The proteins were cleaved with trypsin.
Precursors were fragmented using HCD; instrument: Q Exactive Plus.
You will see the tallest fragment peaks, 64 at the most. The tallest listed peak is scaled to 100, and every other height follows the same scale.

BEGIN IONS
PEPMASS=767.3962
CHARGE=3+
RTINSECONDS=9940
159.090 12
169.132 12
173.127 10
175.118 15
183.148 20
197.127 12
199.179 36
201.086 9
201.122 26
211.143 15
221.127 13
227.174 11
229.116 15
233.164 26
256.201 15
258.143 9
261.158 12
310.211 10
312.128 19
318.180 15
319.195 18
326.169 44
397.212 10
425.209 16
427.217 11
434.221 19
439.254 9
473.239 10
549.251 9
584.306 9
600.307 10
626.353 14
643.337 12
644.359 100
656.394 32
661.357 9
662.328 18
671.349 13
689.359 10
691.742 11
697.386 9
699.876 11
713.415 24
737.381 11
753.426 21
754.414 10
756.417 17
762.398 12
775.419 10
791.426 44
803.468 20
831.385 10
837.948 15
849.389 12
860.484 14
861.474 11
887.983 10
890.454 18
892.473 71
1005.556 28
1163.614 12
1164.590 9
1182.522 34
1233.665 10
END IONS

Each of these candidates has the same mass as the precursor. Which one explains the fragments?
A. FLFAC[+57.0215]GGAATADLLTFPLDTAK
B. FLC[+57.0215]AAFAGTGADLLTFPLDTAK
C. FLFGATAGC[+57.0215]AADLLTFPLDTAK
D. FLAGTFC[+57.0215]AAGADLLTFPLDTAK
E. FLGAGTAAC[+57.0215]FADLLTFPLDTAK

E.

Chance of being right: 0.99
Assignments: {"183.148": "internal PL-CO", "199.179": "internal LL-CO", "201.122": "y(2)-NH3", "211.143": "internal PL", "227.174": "internal LL", "229.116": "internal DL", "233.164": "a(2)", "261.158": "b(2)", "318.180": "b(3)", "319.195": "y(3)", "326.169": "internal PLD", "427.217": "internal PLDT", "434.221": "y(4)", "473.239": "internal FPLD", "600.307": "b(7)-H2O", "626.353": "y(6)-H2O", "644.359": "y(6)", "671.349": "b(8)-H2O", "689.359": "b(8)", "791.426": "y(7)", "831.385": "b(9)-H2O", "849.389": "b(9)", "892.473": "y(8)", "1005.556": "y(9)", "1182.522": "b(12)", "1233.665": "y(11)"}